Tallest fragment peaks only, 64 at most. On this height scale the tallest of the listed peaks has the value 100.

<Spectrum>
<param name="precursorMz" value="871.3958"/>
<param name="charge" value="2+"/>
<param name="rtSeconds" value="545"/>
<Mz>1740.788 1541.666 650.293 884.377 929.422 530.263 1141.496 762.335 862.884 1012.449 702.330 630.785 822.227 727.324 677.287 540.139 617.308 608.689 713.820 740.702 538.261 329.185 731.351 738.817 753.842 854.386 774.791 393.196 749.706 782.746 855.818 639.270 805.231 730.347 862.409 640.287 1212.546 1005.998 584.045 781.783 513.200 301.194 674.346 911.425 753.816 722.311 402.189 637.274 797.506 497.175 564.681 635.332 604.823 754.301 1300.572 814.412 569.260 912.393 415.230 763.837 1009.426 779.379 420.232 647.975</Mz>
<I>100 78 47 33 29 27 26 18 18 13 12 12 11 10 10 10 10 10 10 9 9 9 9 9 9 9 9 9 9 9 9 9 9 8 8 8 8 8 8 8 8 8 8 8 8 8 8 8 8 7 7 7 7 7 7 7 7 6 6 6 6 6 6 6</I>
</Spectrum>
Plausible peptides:
1) SLQNSAEQAYQEAM(ox)R (confidence 99%)
Molecular formula: C70H112N22O28S | Calculated mass: 1740.7737 Da | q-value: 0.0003 | Measured neutral mass: 1740.777 Da | Residues the ladder does not order: S1-L2, N4-S5, Q11-E12, A13-R15
Peak assignments: b3 329.19 | y3 393.20 | b5 530.26 | y5 650.29 | b7 730.35 | y13-H2O++ 762.34 | p-NH3++ 862.88 | y7 884.38 | b9-H2O 911.43 | b9-NH3 912.39 | b9 929.42 | y8 1012.45 | y9 1141.50 | y10 1212.55 | y13 1541.67

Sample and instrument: The protease here was trypsin.